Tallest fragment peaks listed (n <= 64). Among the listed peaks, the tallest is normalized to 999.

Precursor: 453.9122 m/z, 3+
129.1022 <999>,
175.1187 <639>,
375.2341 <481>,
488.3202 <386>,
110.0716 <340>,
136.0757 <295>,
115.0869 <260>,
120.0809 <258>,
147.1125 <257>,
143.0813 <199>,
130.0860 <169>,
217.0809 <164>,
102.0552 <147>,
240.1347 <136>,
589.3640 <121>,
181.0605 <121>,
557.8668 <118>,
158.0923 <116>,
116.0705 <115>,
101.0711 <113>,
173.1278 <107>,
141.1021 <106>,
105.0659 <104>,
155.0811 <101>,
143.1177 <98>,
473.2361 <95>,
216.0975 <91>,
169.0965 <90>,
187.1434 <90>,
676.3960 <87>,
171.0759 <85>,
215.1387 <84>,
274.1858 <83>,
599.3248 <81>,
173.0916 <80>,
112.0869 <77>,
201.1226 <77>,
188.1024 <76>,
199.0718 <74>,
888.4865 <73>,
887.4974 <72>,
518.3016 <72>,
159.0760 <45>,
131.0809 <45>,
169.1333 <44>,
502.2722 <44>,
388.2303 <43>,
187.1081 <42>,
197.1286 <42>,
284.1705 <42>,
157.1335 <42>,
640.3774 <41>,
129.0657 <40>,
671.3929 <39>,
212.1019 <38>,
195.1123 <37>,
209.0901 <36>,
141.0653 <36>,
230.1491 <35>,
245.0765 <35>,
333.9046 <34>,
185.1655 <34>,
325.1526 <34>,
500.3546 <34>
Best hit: NTKEPNSTITVR
Posterior probability: 0.99
Elemental formula: C56H98N18O21 | Calculated mass: 1358.7154 Da | Precursor mass error: -0.5 ppm | Backbone bonds with an ion: 8 of 11 | Taxon: Phaeocystis antarctica
Marked peaks: 102.0552 E immonium; 112.0869 R-NH3 immonium; 158.0923 y1-NH3+; 175.1187 y1+; 188.1024 a2+; 199.0718 b2-NH3+; 216.0975 b2+; 274.1858 y2+; 375.2341 y3+; 473.2361 b4+; 488.3202 y4+; 589.3640 y5+; 676.3960 y6+; 887.4974 y8+

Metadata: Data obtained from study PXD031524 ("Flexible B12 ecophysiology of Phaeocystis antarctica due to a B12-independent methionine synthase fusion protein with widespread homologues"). The biological source of the sample is Phaeocystis antarctica. enzyme=trypsin. MS instrument: Q Exactive.